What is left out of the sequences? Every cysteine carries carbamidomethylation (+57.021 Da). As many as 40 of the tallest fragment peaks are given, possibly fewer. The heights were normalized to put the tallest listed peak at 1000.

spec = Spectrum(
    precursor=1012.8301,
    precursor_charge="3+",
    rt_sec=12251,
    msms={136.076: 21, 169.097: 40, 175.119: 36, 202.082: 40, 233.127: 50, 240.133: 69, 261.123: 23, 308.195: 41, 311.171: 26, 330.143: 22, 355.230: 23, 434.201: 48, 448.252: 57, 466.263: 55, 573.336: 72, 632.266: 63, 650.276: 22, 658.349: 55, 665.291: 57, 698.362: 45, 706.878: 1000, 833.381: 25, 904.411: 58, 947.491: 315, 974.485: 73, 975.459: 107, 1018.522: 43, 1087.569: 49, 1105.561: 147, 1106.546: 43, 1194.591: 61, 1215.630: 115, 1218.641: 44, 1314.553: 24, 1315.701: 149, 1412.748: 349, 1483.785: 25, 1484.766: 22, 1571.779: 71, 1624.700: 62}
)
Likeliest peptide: SNPYSTPYSGPYPAAAPPLSAPNYPTISR - highly likely
Calculated monoisotopic mass: 3035.4665 Da | Precursor error: +0.6 ppm | Explained intensity: 79% | Bonds covered: 12 of 28 | Source protein: Fibulin-5 (FBLN5, Q9UBX5) | Observed mass: 3035.468 Da | Order not shown by the fragments: S1-N2, P3-T6, P7-Y12, P13-A15, P22-Y24, P25-S28
Assigned peaks: 136.076 Imm-Y, 169.097 internal PA, 175.119 y1, 202.082 b2, 233.127 internal PY-CO, 240.133 internal PAA, 261.123 internal PY, 308.195 internal PPL, 311.171 internal PAAA, 466.263 internal PPLSA, 573.336 y5, 632.266 b6-H2O, 650.276 b6, 658.349 y12²⁺, 665.291 internal PYSGPY, 698.362 y13-NH3²⁺, 706.878 y13²⁺, 947.491 y8, 1018.522 y9, 1105.561 y10, 1218.641 y11, 1314.553 b12, 1315.701 y12, 1412.748 y13, 1483.785 y14, 1624.700 b16

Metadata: The specimen is from Homo sapiens. Fragmented using HCD.